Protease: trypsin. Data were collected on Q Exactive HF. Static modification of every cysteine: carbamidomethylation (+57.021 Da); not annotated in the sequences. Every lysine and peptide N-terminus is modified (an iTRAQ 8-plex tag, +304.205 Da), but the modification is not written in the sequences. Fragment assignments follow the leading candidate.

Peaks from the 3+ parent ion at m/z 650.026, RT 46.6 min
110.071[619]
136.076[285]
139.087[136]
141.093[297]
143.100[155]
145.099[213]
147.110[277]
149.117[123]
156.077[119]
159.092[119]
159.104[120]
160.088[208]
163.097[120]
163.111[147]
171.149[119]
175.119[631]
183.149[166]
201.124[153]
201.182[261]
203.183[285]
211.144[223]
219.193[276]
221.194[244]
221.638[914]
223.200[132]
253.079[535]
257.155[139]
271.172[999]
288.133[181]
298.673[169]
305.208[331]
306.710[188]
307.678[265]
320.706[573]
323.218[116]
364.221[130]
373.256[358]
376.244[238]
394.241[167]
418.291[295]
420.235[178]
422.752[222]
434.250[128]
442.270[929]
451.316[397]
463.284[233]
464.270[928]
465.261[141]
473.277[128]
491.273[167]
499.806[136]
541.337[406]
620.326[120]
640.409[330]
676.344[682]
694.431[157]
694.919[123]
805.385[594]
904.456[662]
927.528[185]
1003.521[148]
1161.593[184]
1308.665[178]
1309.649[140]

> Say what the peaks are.
mz,ion
175.119,y1
373.256,y3
676.344,y6
805.385,y7
904.456,y8
1003.521,y9
1161.593,y11
1308.665,y12
442.270,b1
221.638,b1²⁺
541.337,b2
271.172,b2²⁺
640.409,b3
320.706,b3²⁺
394.241,b4²⁺
422.752,b5²⁺
473.277,b6²⁺
927.528,b6-H2O
464.270,b6-H2O²⁺
201.124,internal TV
110.071,Imm-H

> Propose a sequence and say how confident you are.
HVVFGTVVEGMDVVR (0.99)